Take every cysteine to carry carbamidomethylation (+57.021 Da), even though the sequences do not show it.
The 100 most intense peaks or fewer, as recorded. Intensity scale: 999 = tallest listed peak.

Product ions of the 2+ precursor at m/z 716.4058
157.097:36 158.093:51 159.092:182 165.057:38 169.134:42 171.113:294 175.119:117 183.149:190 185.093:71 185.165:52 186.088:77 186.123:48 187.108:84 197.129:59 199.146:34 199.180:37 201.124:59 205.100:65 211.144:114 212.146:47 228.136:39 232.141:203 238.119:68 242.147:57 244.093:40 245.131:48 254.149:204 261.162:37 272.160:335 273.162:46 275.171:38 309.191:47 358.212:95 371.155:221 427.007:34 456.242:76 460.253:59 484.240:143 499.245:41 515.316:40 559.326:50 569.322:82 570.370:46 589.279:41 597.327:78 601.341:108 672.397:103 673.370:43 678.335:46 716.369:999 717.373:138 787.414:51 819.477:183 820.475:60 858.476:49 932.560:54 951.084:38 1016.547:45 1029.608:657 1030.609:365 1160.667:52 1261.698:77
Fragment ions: {"175.119": "y1 +R", "232.141": "y2 +G", "460.253": "y4 +ID", "559.326": "y5 +V", "672.397": "y6 +L", "819.477": "y7 +F", "932.560": "y8 +L", "1029.608": "y9 +P", "515.316": "y9^2", "1160.667": "y10 +M", "1261.698": "y11 +T", "171.113": "b2 +VA", "272.160": "b3 +T", "158.093": "y1-NH3", "254.149": "b3-H2O", "183.149": "int. PL-CO", "211.144": "int. PL", "261.162": "int. LF", "358.212": "int. PLF", "570.370": "int. PLFLV", "273.162": "b3 13C", "820.475": "y7 13C", "1030.609": "y9 13C"}
Best hit: VATMPLFLVIDGR [0.99]
Molecular formula: C66H110N16O17S
Calculated monoisotopic mass: 1430.7956 Da
Error: +1.0 ppm
Matched intensity: 49%
Backbone bonds with an ion: 10 of 12
Protein match: Extra-cytoplasmic Solute Receptor (bug, Q1LI94)
Protein positions: 169-181
Species: Cupriavidus metallidurans

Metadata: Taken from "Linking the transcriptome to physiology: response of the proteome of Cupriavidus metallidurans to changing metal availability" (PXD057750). Source species: Cupriavidus metallidurans CH34. Sample conditions: medium: Tris-buffered mineral salt medium with sodium gluconate. Peptides were generated by digestion with trypsin. Data were collected with HCD fragmentation on Orbitrap Exploris 480.